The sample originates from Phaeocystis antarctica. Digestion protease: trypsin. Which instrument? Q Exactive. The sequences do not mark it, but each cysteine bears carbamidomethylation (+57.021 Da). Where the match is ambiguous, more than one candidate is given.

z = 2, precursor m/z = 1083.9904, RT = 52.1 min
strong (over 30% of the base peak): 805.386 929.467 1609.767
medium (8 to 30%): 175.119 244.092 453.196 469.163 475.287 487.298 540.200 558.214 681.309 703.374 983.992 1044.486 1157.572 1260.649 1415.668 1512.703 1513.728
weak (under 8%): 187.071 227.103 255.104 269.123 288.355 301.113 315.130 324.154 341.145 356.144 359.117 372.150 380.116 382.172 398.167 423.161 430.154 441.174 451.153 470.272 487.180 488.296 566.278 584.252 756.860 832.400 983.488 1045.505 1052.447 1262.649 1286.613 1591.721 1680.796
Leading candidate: GAGDADAPPEELDPETDQALR (prob. 99%)
Modifications: none; Elemental formula: C89H139N25O38; Monoisotopic mass: 2165.9713 Da; Error: -2.3 ppm; Intensity explained: 81%; Bonds covered: 14 of 20; Protein match: Band 7 domain-containing protein (PANT1444_LOCUS6612, A0A7S0EDM3); Residues: 212-232; Species: Phaeocystis antarctica; Precursor neutral mass: 2165.966 Da; Order not shown by the fragments: G1-D4, T16-D17, Q18-L20
Identified fragments: 175.119 is y1; 187.071 is int. DA; 227.103 is int. PE; 244.092 is int. DQ; 301.113 is b4; 315.130 is int. DQA; 324.154 is int. PPE; 356.144 is int. PEE; 359.117 is int. GDAD; 372.150 is b5; 453.196 is int. PPEE; 469.163 is b6-H2O; 470.272 is y4-NH3; 487.180 is b6; 487.298 is y4; 540.200 is b7-H2O; 558.214 is b7; 566.278 is int. PPEEL; 584.252 is int. PEELD; 681.309 is int. PPEELD; 703.374 is y6; 756.860 is y13++; 805.386 is y14++; 832.400 is y7; 929.467 is y8; 1044.486 is y9; 1157.572 is y10; 1286.613 is y11; 1415.668 is y12; 1512.703 is y13; 1609.767 is y14; 1680.796 is y15